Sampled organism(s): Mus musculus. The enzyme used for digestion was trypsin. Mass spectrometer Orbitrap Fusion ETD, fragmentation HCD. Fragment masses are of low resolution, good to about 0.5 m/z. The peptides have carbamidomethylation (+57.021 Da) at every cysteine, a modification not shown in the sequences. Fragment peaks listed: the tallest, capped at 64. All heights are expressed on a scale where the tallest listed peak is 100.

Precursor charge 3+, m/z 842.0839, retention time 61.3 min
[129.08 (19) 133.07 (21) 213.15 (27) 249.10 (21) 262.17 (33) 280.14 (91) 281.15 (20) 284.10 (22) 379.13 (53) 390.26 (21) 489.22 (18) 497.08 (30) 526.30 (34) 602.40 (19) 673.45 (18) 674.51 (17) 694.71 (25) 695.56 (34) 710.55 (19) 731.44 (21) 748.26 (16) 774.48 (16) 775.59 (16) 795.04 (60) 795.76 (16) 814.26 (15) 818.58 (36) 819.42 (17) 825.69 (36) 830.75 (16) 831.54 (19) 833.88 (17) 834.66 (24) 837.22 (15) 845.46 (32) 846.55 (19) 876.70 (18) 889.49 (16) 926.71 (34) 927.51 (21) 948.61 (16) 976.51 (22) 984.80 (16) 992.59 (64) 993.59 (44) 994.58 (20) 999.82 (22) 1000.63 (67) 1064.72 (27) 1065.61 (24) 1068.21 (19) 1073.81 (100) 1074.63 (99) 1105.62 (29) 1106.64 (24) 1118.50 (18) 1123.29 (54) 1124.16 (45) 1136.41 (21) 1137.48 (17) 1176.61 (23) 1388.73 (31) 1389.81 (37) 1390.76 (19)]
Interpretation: AAHVFFTDSCPDALFNELVKSR (secure)
Mods: only the fixed ones
Calculated mass: 2523.2216 Da
Precursor error: +3.3 ppm
Intensity explained: 58%
Protein match: Syntaxin-binding protein 1 (Stxbp1, O08599)
Taxon: Mus musculus
Interpreted peaks:
[129.08 (19)[n/a] 133.07 (21)[n/a] 213.15 (27)[n/a] 249.10 (21)[n/a] 262.17 (33)[y2+] 280.14 (91)[b3+] 281.15 (20)[n/a] 284.10 (22)[n/a] 379.13 (53)[b4+] 390.26 (21)[y3+] 489.22 (18)[y4+] 497.08 (30)[n/a] 526.30 (34)[b5+] 602.40 (19)[y5+] 673.45 (18)[b6+] 674.51 (17)[n/a] 694.71 (25)[y12++] 695.56 (34)[n/a] 710.55 (19)[b13++] 731.44 (21)[y6+] 748.26 (16)[n/a] 774.48 (16)[b7+] 775.59 (16)[n/a] 795.04 (60)[y20+++] 795.76 (16)[n/a] 814.26 (15)[n/a] 818.58 (36)[y14++] 819.42 (17)[n/a] 825.69 (36)[n/a] 830.75 (16)[n/a] 831.54 (19)[b15-H2O++] 833.88 (17)[n/a] 834.66 (24)[n/a] 837.22 (15)[n/a] 845.46 (32)[y7+] 846.55 (19)[y7+ isotope] 876.70 (18)[n/a] 889.49 (16)[b8+] 926.71 (34)[y16++] 927.51 (21)[n/a] 948.61 (16)[n/a] 976.51 (22)[b9+] 984.80 (16)[n/a] 992.59 (64)[y8+] 993.59 (44)[y8+ isotope] 994.58 (20)[n/a] 999.82 (22)[y17++] 1000.63 (67)[n/a] 1064.72 (27)[y18-H2O++] 1065.61 (24)[n/a] 1068.21 (19)[b19++] 1073.81 (100)[y18++] 1074.63 (99)[n/a] 1105.62 (29)[y9+] 1106.64 (24)[y9+ isotope] 1118.50 (18)[b10-H2O+] 1123.29 (54)[y19++] 1124.16 (45)[n/a] 1136.41 (21)[b10+] 1137.48 (17)[b10+ isotope] 1176.61 (23)[y10+] 1388.73 (31)[y12+] 1389.81 (37)[n/a] 1390.76 (19)[n/a]]